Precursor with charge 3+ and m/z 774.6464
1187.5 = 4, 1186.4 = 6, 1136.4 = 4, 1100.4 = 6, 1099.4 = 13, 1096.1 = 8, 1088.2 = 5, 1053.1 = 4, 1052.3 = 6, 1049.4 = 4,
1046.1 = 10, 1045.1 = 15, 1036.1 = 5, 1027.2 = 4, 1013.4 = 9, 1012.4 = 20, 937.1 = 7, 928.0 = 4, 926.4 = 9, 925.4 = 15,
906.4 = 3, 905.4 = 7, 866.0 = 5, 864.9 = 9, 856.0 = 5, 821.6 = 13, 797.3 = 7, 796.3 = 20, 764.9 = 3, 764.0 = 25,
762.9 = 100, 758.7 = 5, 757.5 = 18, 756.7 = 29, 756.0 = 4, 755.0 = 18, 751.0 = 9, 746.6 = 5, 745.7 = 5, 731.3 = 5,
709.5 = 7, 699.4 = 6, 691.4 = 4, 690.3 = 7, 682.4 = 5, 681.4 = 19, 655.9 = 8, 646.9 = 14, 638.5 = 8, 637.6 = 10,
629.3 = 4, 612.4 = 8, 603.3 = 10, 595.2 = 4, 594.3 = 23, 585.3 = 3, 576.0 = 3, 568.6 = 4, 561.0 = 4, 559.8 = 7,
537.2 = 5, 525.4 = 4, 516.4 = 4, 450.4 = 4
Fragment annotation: 537.2 y5, 594.3 y6, 595.2 y6 iso1, 603.3 b12-H2O++, 612.4 b12++, 637.6 y13++, 646.9 b13-H2O++, 655.9 b13++, 681.4 y7, 682.4 y7 iso1, 690.3 b6, 699.4 b14++, 709.5 y15++, 755.0 b15-H2O++, 796.3 y8, 797.3 y8 iso1, 821.6 b16++, 864.9 b17++, 905.4 b8, 906.4 b8 iso1, 925.4 y9, 926.4 y9 iso1, 1012.4 y10, 1013.4 y10 iso1, 1045.1 b21++, 1049.4 b10, 1096.1 y22++, 1099.4 y11, 1100.4 y11 iso1, 1136.4 b11, 1186.4 y12, 1187.5 y12 iso1
Likeliest peptide: MSADRESQSGSSSSEDSGSSESK, probability 99%
Mods: none | Molecular formula: C85H140N28O46S | Calculated mass: 2320.9197 Da | Precursor error: -1.0 ppm | Matched intensity: 50% | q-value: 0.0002

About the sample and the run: Species of origin: Magallana gigas. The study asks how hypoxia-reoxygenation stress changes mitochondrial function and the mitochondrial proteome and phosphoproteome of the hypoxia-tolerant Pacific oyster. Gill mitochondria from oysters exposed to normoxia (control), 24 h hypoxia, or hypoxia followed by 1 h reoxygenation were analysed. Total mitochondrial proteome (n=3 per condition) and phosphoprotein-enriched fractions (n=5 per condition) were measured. Sample details: material: gill mitochondria; extract: phosphoprotein-enriched mitochondrial proteins. Proteolytic enzyme: trypsin. MS2 resolution: low (0.5 m/z tolerance).